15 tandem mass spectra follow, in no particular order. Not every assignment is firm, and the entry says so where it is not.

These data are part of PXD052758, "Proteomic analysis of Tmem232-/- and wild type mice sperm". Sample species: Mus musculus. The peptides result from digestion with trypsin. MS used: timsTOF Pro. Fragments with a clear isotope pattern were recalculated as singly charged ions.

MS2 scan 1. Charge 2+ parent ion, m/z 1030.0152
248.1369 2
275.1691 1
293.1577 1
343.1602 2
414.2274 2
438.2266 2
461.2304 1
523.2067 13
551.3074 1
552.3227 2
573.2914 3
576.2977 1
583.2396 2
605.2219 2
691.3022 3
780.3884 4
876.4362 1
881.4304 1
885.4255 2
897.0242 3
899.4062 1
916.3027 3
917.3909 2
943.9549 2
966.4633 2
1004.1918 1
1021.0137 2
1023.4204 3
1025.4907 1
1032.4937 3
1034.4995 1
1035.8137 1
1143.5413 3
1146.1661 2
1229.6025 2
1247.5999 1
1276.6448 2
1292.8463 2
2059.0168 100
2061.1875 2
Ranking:
  LGQSDPAPLQHQVDIYQK with a sodium ion in place of a proton (+21.982 Da); the site is not settled (possible, 40%)
Annotation:
275.17 y2+
438.23 y3+
523.21 b5+
691.30 b7+
876.44 y7-NH3+
1021.01 parent-H2O++
2059.02 parent+

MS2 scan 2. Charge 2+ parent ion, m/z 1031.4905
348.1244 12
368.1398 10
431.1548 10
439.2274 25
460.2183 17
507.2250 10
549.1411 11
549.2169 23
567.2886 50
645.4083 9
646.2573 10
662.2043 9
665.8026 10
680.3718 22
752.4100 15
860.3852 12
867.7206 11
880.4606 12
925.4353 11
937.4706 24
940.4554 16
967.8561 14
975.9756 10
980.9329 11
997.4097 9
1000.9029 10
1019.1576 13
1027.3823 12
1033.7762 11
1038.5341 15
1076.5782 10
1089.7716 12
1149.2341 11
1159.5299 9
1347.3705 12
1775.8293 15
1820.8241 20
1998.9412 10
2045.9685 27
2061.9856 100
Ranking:
  LQW(diox)MAGGTFTGEALQYTR (possible, 40%)
Annotation:
439.23 y3+
567.29 y4+
680.37 y5+
880.46 y7+
937.47 y8+
1820.82 y16+
460.22 b3+

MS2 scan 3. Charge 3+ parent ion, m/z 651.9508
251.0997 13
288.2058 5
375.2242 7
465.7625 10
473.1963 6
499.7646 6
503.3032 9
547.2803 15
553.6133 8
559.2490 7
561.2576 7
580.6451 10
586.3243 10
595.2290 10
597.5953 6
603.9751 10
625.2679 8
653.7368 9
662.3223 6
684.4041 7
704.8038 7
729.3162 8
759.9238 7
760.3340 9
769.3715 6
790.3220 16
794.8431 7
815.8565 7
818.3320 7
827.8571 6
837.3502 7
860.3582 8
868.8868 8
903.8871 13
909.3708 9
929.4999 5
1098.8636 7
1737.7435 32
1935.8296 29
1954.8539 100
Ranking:
  FASEIVDTVYEDGDSIR with a calcium ion in place of two protons (+37.947 Da) (unlocalised) (possible, 40%)
Annotation:
288.21 y2+
547.28 y5+
662.32 y6+
760.33 y13++
903.89 y16++
815.86 y14-H2O++

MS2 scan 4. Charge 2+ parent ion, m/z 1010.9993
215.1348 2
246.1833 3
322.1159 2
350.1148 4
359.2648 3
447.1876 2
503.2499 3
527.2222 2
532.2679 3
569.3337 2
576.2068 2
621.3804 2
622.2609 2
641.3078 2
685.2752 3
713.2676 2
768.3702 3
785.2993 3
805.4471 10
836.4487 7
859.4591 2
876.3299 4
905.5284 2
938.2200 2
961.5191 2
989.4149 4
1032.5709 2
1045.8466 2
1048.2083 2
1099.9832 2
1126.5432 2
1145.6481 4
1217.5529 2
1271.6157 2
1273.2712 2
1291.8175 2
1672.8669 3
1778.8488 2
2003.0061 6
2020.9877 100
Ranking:
  (+26)-C(cam)YPEHYIAGVPYGELVK (probable, 90%)
Annotation:
246.18 y2+
359.26 y3+
805.45 y7+
961.52 y9+
1032.57 y10+
1145.65 y11+
836.45 y15++
350.11 b2+
576.21 b4+
713.27 b5+
876.33 b6+
989.41 b7+
322.12 a2+
685.28 a5+
2020.99 parent+
447.19 internal PYGE
527.22 internal YPEH

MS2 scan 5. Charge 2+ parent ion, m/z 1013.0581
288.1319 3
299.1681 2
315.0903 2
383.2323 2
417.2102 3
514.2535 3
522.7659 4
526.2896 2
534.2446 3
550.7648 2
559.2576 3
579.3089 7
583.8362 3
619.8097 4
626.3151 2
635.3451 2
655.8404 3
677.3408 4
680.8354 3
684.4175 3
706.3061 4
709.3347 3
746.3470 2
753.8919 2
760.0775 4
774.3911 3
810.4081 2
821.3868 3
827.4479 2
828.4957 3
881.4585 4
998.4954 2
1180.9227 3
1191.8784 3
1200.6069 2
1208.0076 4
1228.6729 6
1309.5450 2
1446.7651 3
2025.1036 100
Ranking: none found

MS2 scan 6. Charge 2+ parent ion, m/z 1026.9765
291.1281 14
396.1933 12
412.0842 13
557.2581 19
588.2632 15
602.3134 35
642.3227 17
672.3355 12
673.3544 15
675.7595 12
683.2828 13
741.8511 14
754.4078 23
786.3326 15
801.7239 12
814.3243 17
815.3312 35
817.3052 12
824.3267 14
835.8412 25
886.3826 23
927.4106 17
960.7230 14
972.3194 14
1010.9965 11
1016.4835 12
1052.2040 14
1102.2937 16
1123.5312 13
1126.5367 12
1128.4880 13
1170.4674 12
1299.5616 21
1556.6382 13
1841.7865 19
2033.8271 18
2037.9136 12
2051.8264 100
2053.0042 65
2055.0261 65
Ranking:
  VLAVNQEN(deam)EQLMEDYEK (likely, 65%)
  VLAVNQENEQ(deam)LMEDYEK (unlikely, 25%)
Too few site-determining ions to place the modification firmly.
Annotation (first sequence):
683.28 y5+
814.32 y6+
927.41 y7+
1556.64 y12+
835.84 y13++
754.41 b7+
1126.54 b10+

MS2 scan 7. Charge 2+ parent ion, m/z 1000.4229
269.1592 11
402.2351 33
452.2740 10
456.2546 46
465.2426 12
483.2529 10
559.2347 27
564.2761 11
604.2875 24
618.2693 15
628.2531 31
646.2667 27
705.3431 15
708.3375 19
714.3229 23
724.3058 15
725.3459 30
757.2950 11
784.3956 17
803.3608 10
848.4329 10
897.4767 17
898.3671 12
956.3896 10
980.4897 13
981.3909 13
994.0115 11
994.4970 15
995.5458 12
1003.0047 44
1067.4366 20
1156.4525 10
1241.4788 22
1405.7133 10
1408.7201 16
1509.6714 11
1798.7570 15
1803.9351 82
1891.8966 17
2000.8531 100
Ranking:
  NSIEN(deam)SLSSSDC(cam)TSDPASK (possible, 55%)
  N(deam)SIENSLSSSDC(cam)TSDPASK (unlikely, 35%)
Too few site-determining ions to place the modification firmly.
Annotation (first sequence):
402.24 y4+
604.29 y6+
705.34 y7+
1067.44 y10+
1241.48 y12+
1798.76 y17+
559.23 b5+
646.27 b6+
628.25 b6-H2O+
618.27 a6+

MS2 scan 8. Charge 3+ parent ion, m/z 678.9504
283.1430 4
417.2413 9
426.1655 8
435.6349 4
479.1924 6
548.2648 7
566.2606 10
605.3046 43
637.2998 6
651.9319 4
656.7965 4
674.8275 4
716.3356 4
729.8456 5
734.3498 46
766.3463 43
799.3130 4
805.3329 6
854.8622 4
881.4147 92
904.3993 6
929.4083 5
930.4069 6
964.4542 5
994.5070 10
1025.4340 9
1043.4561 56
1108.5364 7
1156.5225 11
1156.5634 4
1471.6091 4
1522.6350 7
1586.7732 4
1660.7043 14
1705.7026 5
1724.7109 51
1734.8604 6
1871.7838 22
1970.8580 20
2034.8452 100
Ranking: no confident match

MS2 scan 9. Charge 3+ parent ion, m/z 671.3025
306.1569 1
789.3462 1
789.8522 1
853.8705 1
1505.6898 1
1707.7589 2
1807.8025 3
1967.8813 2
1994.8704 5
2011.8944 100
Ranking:
  GFFVQPTVFSNVTDEMR plus a calcium ion in place of two protons (+37.947 Da), site not determined (unlikely, 25%)
Annotation:
306.16 y2+
1807.80 y15+
2011.89 parent+

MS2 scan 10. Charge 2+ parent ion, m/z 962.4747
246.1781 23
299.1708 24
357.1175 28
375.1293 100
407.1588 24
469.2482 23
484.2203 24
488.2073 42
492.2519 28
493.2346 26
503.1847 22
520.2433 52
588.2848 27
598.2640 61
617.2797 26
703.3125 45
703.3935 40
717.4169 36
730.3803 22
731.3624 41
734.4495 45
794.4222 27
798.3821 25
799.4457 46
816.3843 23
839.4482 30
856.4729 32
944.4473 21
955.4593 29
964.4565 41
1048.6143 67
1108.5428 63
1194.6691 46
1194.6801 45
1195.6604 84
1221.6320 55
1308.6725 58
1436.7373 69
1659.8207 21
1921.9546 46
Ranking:
  N(deam)MQIGASLFDEEGATIVK (probable, 90%)
Annotation:
246.18 y2+
717.42 y7+
1108.54 y10+
1221.63 y11+
1308.67 y12+
1436.74 y14+
839.45 y16++
375.13 b3+
703.31 b7+
816.38 b8+
944.45 y9-NH3+
357.12 b3-H2O+
598.26 b6-H2O+
798.38 b8-H2O+
299.17 internal QIG

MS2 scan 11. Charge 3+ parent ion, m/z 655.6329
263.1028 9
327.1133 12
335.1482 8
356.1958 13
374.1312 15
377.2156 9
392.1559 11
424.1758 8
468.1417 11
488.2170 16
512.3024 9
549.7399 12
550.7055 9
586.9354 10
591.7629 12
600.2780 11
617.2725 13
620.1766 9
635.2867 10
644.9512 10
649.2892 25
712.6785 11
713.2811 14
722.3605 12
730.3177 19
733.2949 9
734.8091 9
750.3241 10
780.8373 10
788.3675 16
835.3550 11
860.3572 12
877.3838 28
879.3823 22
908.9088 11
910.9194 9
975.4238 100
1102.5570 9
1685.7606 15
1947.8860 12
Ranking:
  FN(deam)QMLNQIPNDYHSSR (likely, 65%)
Annotation:
975.42 y8+
488.22 y8++
722.36 y12++
263.10 b2+
635.29 b5+
877.38 b7+
600.28 y10-NH3++
374.13 b3-NH3+
617.27 b5-H2O+
860.36 b7-NH3+
1685.76 b14-H2O+
356.20 internal LNQ

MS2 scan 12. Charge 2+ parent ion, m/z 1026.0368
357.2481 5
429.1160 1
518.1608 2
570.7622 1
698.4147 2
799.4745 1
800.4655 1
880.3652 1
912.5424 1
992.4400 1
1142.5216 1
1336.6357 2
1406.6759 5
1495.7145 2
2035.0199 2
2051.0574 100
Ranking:
  M(ox)GGS(-h2o)SGALYGLFLTAAAQPLK (unlikely, 20%)
  M(ox)GGSS(-h2o)GALYGLFLTAAAQPLK (unlikely, 20%)
Too few site-determining ions to place the modification firmly.
Annotation (first sequence):
357.25 y3+
698.41 y7+
799.47 y8+
912.54 y9+
992.44 b11+
1495.71 b16+
1406.68 b15-H2O+
2051.06 parent+

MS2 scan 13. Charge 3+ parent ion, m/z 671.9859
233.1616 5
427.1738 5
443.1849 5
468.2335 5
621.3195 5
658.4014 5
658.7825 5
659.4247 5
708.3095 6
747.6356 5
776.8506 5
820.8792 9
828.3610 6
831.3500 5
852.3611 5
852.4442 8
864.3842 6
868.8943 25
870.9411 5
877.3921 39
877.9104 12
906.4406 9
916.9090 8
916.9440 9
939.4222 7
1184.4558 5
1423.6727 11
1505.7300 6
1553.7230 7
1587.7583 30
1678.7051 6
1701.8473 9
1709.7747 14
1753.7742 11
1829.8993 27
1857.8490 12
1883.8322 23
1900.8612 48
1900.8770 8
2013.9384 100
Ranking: unknown

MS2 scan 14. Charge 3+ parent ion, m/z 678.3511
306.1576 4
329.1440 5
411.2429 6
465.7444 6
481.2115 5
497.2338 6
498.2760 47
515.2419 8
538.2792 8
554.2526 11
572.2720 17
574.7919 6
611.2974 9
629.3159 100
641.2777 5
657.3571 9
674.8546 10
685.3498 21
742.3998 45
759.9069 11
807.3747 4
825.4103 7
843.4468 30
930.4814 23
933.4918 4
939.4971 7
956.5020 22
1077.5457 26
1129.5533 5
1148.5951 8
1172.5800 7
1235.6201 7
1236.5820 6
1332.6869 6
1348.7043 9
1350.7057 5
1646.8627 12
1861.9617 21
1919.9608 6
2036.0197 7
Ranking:
  LGN(deam)TQGIISAFSTIMSVHR (probable, 85%)
  LGNTQ(deam)GIISAFSTIMSVHR (unlikely, 10%)
Too few site-determining ions to place the modification firmly.
Annotation (first sequence):
411.24 y3+
498.28 y4+
629.32 y5+
742.40 y6+
843.45 y7+
930.48 y8+
465.74 y8++
1077.55 y9+
1148.60 y10+
574.79 y10++
1235.62 y11+
1348.70 y12+
674.85 y12++
759.91 y14++
1646.86 y15+
1919.96 y18+
515.24 b5+
572.27 b6+
685.35 b7+
956.50 b10+
306.16 y5-H2O++
497.23 b5-H2O+
554.25 b6-H2O+
1172.58 b12-H2O+
657.36 a7+

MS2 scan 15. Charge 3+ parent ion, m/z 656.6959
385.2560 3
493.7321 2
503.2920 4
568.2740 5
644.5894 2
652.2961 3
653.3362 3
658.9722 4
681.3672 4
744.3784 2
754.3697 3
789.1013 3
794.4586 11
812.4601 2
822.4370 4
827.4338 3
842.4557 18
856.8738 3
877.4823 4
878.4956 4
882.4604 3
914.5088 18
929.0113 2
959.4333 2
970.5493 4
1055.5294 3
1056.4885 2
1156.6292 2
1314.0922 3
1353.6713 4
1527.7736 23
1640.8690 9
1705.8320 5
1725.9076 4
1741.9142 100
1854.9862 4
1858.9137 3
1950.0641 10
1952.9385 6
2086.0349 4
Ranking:
  LITIN(deam)QQWKPVEELQK (likely, 65%)
  LITINQ(deam)QWKPVEELQK (unlikely, 10%)
  LITINQQ(deam)WKPVEELQK (unlikely, 10%)
Too few site-determining ions to place the modification firmly.
Annotation (first sequence):
842.46 y7+
970.55 y8+
1156.63 y9+
1527.77 y12+
1640.87 y13+
1741.91 y14+
1854.99 y15+
812.46 b7+